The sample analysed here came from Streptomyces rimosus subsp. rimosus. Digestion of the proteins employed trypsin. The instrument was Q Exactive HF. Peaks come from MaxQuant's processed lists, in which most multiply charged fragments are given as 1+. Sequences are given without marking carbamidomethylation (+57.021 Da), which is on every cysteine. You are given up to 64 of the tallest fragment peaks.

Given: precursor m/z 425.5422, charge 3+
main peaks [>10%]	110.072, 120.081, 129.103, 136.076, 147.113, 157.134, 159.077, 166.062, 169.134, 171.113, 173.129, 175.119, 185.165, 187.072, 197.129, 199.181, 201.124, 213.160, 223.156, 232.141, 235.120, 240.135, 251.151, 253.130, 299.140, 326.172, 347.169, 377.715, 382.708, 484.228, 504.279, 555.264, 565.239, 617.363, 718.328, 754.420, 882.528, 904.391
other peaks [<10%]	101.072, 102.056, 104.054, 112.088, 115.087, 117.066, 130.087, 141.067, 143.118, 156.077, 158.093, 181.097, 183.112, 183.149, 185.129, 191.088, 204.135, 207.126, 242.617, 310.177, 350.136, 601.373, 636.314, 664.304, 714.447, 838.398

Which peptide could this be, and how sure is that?
GSLIGEYAHDGR
Est. probability: 99%

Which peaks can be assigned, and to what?
mz,ion
136.076,imm. Y
110.072,imm. H
175.119,y1
904.391,y8
718.328,y6
232.141,y2
555.264,y5
484.228,y4
240.135,b3-18
347.169,y3
242.617,y4(2+)
102.056,imm. E
158.093,y1-17
112.088,imm. R-17
350.136,internal GEY
117.066,a2

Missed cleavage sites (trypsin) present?
No, none.

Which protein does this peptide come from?
Secreted protein (SRIMR7_30095, A0ABY3Z7W2), residues 247 to 258.

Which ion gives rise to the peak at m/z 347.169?
The peak at m/z 347.169 is the ion y3, which here means the last 3 residues (DGR), charge 1+.

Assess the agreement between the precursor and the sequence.
The m/z calculates to 425.5423, so the error is -0.3 ppm.